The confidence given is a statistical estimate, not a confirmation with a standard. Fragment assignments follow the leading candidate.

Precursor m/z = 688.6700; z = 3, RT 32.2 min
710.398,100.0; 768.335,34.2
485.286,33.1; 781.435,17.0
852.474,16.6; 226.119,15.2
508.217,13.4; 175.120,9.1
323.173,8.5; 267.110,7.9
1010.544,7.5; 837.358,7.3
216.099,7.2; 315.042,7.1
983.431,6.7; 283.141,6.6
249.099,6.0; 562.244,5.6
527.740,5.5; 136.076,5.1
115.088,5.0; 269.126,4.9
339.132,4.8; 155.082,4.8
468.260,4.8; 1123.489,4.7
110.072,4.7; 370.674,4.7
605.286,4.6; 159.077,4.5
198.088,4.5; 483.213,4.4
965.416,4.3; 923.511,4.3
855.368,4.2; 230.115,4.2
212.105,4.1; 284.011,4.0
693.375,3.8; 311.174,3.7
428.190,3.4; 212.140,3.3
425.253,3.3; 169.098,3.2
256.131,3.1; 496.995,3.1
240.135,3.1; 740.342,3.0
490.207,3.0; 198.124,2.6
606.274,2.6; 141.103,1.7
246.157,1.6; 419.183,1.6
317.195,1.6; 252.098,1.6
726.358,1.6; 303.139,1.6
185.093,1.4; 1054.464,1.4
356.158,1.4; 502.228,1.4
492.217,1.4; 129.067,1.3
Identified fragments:
y1 +R: 175.12
y2 +A: 246.16
y3 +A: 317.20
y5 +PA: 485.29
y7 +PQ: 710.40
y8 +A: 781.44
y9 +A: 852.47
y10 +A: 923.51
y11 +S: 1010.54
b2 +(+42.01)-SH: 267.11
b5 +PSG: 508.22
b6 2+ +P: 303.14
b7 +Y: 768.34
b8 +S: 855.37
b8 2+: 428.19
b9 +Q: 983.43
b9 2+: 492.22
b10 +A: 1054.46
b10 2+: 527.74
y5-NH3: 468.26
y7-NH3: 693.38
b2-H2O: 249.10
b5-H2O: 490.21
b8-H2O: 837.36
b8-H2O 2+: 419.18
b9-H2O: 965.42
b9-H2O 2+: 483.21
b11-H2O: 1123.49
b11-H2O 2+: 562.24
a7: 740.34
int AP-CO: 141.10
int GP: 155.08
int AS: 159.08
int AP: 169.10
int PS: 185.09
int SQ-H2O: 198.09
int PQ-CO: 198.12
int ASA-H2O: 212.11
int SQ: 216.10
int PQ: 226.12
int ASA: 230.12
int AAP: 240.14
int AAAP: 311.17
int PQP: 323.17
immonium H: 110.07
immonium Y: 136.08
Possible identities: {"(+42.01)-SHPSGPYSQASAAAPQPAAAR": 0.99}
Modified residues: acetylation on the N-terminus
Monoisotopic mass: 2062.9821 Da
Explained intensity: 86%
Bonds covered: 15 of 20
Protein match: Rabphilin-3A (RPH3A, Q9Y2J0)
Protein positions: 350-370
Neutral mass: 2062.988 Da

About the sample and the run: Organism: Homo sapiens. Fragmentation type: HCD.